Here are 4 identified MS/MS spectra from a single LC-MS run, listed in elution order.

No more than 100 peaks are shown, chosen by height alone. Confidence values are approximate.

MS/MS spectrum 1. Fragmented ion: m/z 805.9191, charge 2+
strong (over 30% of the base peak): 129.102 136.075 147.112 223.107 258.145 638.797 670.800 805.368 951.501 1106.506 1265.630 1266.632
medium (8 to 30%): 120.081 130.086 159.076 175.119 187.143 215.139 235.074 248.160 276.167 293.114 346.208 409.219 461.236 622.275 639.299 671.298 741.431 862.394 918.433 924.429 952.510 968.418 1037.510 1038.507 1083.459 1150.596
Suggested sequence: RQYFNTNLLDAQK, 0.90
Chemical formula: C71H111N21O22
Annotated peaks: b10 at 1265.630, y1-H2O at 129.102, y1 at 147.112, b10 13C at 1266.632, immonium Y at 136.075, y2-NH3 at 258.145, b7 at 924.429, y1-NH3 at 130.086, b8 13C at 1038.507, b8 at 1037.510, y3 at 346.208, b9 at 1150.596, y4 at 461.236, immonium F at 120.081

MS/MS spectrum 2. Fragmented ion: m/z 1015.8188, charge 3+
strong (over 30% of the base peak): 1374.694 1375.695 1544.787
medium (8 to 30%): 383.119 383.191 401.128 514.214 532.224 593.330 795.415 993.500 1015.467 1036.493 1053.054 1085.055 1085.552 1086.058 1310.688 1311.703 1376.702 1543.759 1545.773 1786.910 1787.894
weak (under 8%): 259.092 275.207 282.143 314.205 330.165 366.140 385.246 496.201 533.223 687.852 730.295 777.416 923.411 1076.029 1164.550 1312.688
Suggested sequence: ESDSLESEPSPTPTTIPIQINM[+15.9949]EEEKK, 0.90
Chemical formula: C128H209N31O52S
Annotated peaks: y11 at 1374.694, y11 13C at 1375.695, y19++ 13C at 1085.552, y11 13C2 at 1376.702, y11-CH4SO at 1310.688, y19++ 13C2 at 1086.058, y11-CH4SO 13C at 1311.703, b4-H2O at 401.128, y19++ at 1085.055, y19-CH4SO++ at 1053.054, b5 at 532.224, b5-H2O at 514.214, y15 at 1786.910, y8 at 1036.493, int PSPT at 383.191, y7 at 923.411, b7-H2O at 730.295, y11++ at 687.852, y9 at 1164.550, y2 at 275.207, int PSP at 282.143, b5 13C at 533.223, int SLE at 330.165, int EE at 259.092

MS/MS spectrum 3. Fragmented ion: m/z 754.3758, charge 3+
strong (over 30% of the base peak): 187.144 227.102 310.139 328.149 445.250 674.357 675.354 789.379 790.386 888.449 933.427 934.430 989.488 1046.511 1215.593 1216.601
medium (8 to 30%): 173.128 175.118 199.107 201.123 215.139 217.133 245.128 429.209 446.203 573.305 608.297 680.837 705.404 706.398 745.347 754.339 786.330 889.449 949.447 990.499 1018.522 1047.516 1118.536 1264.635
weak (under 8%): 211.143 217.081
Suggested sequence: NGKEFELDIPETVDTQGNVR, 0.99
Chemical formula: C96H153N27O36
Annotated peaks: y7 at 789.379, y11 at 1215.593, b8 at 933.427, y9 at 989.488, y6 at 674.357, int PET at 328.149, b9 at 1046.511, int PE at 227.102, y11 13C at 1216.601, y8 at 888.449, int PET-H2O at 310.139, b8 13C at 934.430, y4 at 445.250, y7 13C at 790.386, b9 13C at 1047.516, y10 at 1118.536, int PE-CO at 199.107, y5 at 573.305, y11++ at 608.297, y9 13C at 990.499, a9 at 1018.522, y8 13C at 889.449, int TV at 201.123, y1 at 175.118, b4 at 429.209, int TV-CO at 173.128, int IP at 211.143, int DT at 217.081

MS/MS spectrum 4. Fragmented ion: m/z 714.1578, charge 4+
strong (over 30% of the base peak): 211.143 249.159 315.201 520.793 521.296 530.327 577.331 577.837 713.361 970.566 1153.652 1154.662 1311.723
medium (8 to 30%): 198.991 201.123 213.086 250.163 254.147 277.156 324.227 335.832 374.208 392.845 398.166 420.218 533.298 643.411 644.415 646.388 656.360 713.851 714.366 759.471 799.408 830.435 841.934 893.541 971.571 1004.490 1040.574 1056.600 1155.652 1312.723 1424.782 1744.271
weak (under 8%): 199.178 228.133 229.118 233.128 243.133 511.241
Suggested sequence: IYPLIKPGSTVM[+15.9949]LLGTPDANLISKPAK, 0.90
Chemical formula: C131H221N31O37S
Annotated peaks: y11++ at 577.331, a2 at 249.159, y11 at 1153.652, int PL at 211.143, y11++ 13C at 577.837, y5 at 530.327, y11 13C at 1154.662, y3 at 315.201, y13 at 1311.723, y13 13C at 1312.723, y6 at 643.411, y13++ at 656.360, b2 at 277.156, int PLI at 324.227, y10 at 1056.600, y2-NH3 at 201.123, b3 at 374.208, int PDAN at 398.166, int PD at 213.086, y6 13C at 644.415, a2 13C at 250.163, int NL at 228.133

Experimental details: This sample is of Saccharomyces cerevisiae origin. Yeast grown in YPD to mid-log phase and lysed by cryogrinding with NEM. Lysate was native or urea-denatured, then pulled down with OtUBD or control resin and eluted with glycine pH 2.5. Proteins were MMTS-alkylated, trypsin-digested and analysed by LC-MS/MS on a Q Exactive. The protease used was trypsin. Mass spectrometer used: Q Exactive.